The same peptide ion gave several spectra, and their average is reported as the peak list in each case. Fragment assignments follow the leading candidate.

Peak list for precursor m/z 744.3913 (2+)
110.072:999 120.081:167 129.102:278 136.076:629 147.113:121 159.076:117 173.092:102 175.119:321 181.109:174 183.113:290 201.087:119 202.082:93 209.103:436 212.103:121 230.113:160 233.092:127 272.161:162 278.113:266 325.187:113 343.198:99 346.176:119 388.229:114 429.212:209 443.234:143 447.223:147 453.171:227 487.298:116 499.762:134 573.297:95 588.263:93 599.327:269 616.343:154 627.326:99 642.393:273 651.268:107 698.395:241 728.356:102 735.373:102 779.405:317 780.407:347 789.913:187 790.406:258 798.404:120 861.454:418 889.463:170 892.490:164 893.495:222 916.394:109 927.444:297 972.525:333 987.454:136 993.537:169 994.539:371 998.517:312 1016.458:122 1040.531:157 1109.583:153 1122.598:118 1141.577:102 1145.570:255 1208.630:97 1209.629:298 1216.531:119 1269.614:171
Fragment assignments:
y1: 175.119
y4: 443.234
y6: 599.327
y7: 698.395
y8: 861.454
y9: 998.517
y9(2+): 499.762
y10(2+): 573.297
b3: 230.113
b4: 343.198
b6: 627.326
b8: 889.463
b3-18: 212.103
b4-18: 325.187
int. ASI: 272.161
immonium H: 110.072
immonium F: 120.081
immonium Y: 136.076
Assignment: AASIFHYVGVGPNR, probability 99%
Modifications: none
Elemental formula: C68H102N20O18
Cleavages seen: 8 of 13
From protein: Formate dehydrogenase-O iron-sulfur subunit (fdoH, P0AAJ5)
Organism: Escherichia coli

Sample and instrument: The sample is from Escherichia coli. The data were collected using HCD fragmentation.